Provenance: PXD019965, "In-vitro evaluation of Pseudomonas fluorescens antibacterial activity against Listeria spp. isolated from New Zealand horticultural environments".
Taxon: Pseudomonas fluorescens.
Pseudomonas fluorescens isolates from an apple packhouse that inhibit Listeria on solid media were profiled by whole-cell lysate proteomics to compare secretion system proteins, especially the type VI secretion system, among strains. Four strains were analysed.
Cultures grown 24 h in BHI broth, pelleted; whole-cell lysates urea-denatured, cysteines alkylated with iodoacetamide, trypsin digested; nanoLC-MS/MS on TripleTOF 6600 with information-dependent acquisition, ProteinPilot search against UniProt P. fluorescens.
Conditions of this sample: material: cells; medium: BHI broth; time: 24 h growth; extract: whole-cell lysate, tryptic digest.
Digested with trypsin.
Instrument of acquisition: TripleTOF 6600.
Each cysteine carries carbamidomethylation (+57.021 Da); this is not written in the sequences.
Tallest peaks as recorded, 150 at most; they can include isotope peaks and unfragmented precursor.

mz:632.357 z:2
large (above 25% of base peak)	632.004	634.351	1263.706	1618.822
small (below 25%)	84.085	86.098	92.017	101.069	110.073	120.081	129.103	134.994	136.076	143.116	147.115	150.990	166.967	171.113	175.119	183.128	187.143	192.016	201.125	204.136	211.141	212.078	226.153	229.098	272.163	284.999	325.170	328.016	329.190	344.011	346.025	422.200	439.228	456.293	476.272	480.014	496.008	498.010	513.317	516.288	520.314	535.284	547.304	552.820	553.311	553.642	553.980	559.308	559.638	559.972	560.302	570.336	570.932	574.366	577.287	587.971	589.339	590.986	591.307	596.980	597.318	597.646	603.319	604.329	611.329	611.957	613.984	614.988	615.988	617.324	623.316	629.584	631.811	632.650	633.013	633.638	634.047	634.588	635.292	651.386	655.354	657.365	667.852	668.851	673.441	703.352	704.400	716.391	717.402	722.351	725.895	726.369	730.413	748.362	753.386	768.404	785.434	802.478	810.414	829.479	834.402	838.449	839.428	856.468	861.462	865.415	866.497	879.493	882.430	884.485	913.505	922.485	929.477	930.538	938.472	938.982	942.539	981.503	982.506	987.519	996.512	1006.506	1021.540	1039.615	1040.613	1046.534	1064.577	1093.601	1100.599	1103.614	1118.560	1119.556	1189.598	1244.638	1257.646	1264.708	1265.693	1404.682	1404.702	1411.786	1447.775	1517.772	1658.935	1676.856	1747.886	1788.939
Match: GLYQEVGKLTR
Estimated probability: 0.90
Formula: C56H94N16O17
Calculated monoisotopic mass: 1262.6983 Da
Share of listed intensity explained: 21%
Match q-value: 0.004
Observed mass: 1262.699 Da
What each peak is:
imm L/I: 86.098
imm Y: 136.076
a2: 143.116
b2: 171.113
y1: 175.119
y9^2+: 547.304
y5: 574.366
y6: 673.441
y7: 802.478
y8-NH3: 913.505
y8: 930.538
y9: 1093.601
precursor: 1263.706
precursor 13C: 1264.708